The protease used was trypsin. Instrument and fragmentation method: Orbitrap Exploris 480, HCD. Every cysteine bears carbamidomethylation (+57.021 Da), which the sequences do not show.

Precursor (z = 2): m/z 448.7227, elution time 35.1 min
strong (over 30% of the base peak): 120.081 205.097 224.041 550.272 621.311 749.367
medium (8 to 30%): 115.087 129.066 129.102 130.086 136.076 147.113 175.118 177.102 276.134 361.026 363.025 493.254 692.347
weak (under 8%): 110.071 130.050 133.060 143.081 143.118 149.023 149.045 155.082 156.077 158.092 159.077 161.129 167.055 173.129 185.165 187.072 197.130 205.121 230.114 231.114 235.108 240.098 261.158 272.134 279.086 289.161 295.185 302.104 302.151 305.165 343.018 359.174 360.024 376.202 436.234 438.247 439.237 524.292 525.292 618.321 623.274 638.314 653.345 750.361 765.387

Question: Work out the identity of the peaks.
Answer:
115.087  int AA-CO
120.081  imm. F
129.066  int GA
143.081  int AA
158.092  y1-NH3
175.118  y1
177.102  a2
205.097  b2
272.134  y3-NH3
276.134  b3
289.161  y3
436.234  y4
493.254  y5
550.272  y6
621.311  y7
692.347  y8
749.367  y9

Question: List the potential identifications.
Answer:
1) FGAAGGFGGR, probability 99%

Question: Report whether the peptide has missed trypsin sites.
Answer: No.